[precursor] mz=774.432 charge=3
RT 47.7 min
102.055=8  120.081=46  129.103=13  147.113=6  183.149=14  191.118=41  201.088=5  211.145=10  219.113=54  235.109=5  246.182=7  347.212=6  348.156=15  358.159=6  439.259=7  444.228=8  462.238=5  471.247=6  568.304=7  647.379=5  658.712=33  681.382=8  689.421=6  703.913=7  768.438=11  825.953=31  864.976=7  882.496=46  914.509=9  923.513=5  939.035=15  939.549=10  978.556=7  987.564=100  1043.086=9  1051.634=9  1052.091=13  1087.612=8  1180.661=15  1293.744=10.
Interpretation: FAEPILDELIESFKSEKVVK [near certain]
Modified residues: none | Elemental formula: C108H173N23O33 | Share of listed intensity explained: 90% | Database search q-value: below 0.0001
Assigned peaks:
102.055=8(immonium E)  120.081=46(immonium F)  129.103=13(y1-18)  147.113=6(y1)  183.149=14(PI-28 internal)  191.118=41(a2)  201.088=5(AE internal)  211.145=10(PI internal)  219.113=54(b2)  235.109=5(SF internal)  246.182=7(y2)  347.212=6(?)  348.156=15(b3)  358.159=6(LDE internal)  439.259=7(PILD internal)  444.228=8(?)  462.238=5(?)  471.247=6(ILDE internal)  568.304=7(?)  647.379=5(y11(2+))  658.712=33(y17(3+))  681.382=8(PILDEL internal)  689.421=6(y6)  703.913=7(y12(2+))  768.438=11(y13(2+))  825.953=31(y14(2+))  864.976=7(?)  882.496=46(y15(2+))  914.509=9(?)  923.513=5(?)  939.035=15(y16(2+))  939.549=10(?)  978.556=7(y17-18(2+))  987.564=100(y17(2+))  1043.086=9(y18-18(2+))  1051.634=9(?)  1052.091=13(y18(2+))  1087.612=8(y19(2+))  1180.661=15(y10)  1293.744=10(y11).

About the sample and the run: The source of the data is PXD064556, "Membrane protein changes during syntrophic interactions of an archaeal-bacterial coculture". Species in the dataset: Nitratidesulfovibrio vulgaris str. Hildenborough and Methanococcus maripaludis S2. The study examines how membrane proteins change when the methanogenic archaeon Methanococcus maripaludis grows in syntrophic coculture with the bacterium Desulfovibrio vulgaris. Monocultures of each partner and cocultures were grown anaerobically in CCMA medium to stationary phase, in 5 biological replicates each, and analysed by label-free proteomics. The sample: treatment: monoculture; material: whole cells; medium: CCMA medium, anaerobic, 37 °C; time: stationary phase. Digestion was done with trypsin. Measured on Orbitrap Exploris 480 (HCD).